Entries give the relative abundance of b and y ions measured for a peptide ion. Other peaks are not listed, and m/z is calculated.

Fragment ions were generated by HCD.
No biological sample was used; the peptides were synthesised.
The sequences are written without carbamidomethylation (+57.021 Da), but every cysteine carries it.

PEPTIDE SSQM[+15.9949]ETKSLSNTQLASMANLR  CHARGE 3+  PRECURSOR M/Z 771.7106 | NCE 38
762.393|100 <y7>
691.356|65 <y6>
875.477|63 <y8>
175.119|24 <y1>
473.283|19 <y4>
1003.535|19 <y9>
604.324|18 <y5>
303.130|13 <b3>
1008.467|9 <b9>
450.165|8 <b4>
402.246|7 <y3>
655.798|7 <b12++>
1104.583|7 <y10>
175.071|6 <b2>
288.203|3 <y2>
895.383|3 <b8>
1305.658|3 <y12>
808.351|2 <b7>

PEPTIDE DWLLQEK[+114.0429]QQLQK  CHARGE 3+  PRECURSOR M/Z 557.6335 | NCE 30
302.114|100 <b2>
628.852|66 <y9++>
685.394|51 <y10++>
1015.553|27 <y7>
147.113|25 <y1>
572.309|25 <y8++>
644.373|24 <y5>
415.198|23 <b3>
275.171|18 <y2>
516.314|17 <y4>
886.510|16 <y6>
388.255|15 <y3>
1143.612|10 <y8>
508.280|7 <y7++>
443.759|6 <y6++>
528.282|5 <b4>
785.383|2 <b6>
578.293|1 <b8++>
778.433|1 <y11++>

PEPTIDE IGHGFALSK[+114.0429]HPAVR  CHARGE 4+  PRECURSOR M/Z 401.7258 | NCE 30
442.277|100 <y4>
579.336|47 <y5>
454.757|35 <y7++>
583.299|30 <b6>
221.642|23 <y4++>
290.172|17 <y5++>
497.604|16 <y13+++>
511.299|16 <y8++>
478.597|15 <y12+++>
175.119|13 <y1>
345.224|13 <y3>
648.862|12 <y11++>
411.241|9 <y6++>
546.817|9 <y9++>
620.352|9 <y10++>
512.262|8 <b5>
908.506|6 <y7>
274.187|5 <y2>
308.172|4 <b3>
171.113|3 <b2>
365.193|3 <b4>
696.383|3 <b7>
821.474|3 <y6>

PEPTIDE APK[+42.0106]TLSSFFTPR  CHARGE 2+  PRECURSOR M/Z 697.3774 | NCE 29
661.859|100 <y11++>
1055.552|66 <y9>
841.420|46 <y7>
339.203|43 <b3>
954.504|36 <y8>
1225.658|24 <y10>
754.388|18 <y6>
272.172|14 <y2>
440.250|13 <b4>
373.219|10 <y3>
667.356|9 <y5>
613.332|8 <y10++>
169.097|7 <b2>
520.288|6 <y4>
553.334|6 <b5>
640.366|3 <b6>
175.119|2 <y1>
1021.535|2 <b9>
874.467|1 <b8>

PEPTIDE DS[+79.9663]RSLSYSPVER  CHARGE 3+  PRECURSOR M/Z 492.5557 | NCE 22
500.283|100 <y4>
250.645|42 <y4++>
587.315|39 <y5>
294.161|21 <y5++>
726.282|11 <b6>
750.378|11 <y6>
889.345|9 <b7>
403.230|8 <y3>
488.692|8 <b8++>
639.250|7 <b5>
375.693|6 <y6++>
837.410|5 <y7>
976.377|4 <b8>
445.176|3 <b7++>
175.119|2 <y1>
304.162|2 <y2>
363.645|2 <b6++>
526.166|2 <b4>
419.209|1 <y7++>

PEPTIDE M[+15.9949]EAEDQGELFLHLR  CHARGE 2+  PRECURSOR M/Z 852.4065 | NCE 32
984.562|100 <y8>
277.085|97 <b2>
425.262|73 <y3>
348.122|71 <b3>
1227.648|64 <y10>
1112.621|58 <y9>
538.346|53 <y4>
798.498|52 <y6>
1356.691|52 <y11>
685.414|48 <y5>
175.119|46 <y1>
288.203|44 <y2>
1427.728|36 <y12>
477.165|18 <b4>
927.541|18 <y7>
592.192|16 <b5>
714.367|9 <y12++>
1556.770|8 <y13>
556.814|5 <y9++>
1279.551|5 <b11>

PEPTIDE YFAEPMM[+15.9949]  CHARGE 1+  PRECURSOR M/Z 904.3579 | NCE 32
394.146|100 <y3>
297.094|34 <y2>
166.053|33 <y1>
311.139|20 <b2>
382.176|9 <b3>
511.219|4 <b4>
523.189|3 <y4>

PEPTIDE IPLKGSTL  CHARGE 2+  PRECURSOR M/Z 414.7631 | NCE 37
505.298|100 <y5>
618.382|68 <y6>
132.102|62 <y1>
211.144|42 <b2>
715.435|38 <y7>
358.221|35 <y7++>
233.150|17 <y2>
697.424|7 <b7>
349.216|5 <b7++>
320.182|2 <y3>

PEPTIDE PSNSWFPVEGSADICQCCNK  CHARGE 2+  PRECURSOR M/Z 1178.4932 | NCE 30
1637.672|100 <y14>
869.306|69 <y6>
386.167|61 <b4>
299.135|57 <b3>
1312.508|51 <y11>
572.246|49 <b5>
982.390|48 <y7>
719.315|35 <b6>
581.217|34 <y4>
1441.550|33 <y12>
709.276|22 <y5>
1097.417|21 <y8>
1784.740|12 <y15>
185.092|11 <b2>
421.186|11 <y3>
1255.486|8 <y10>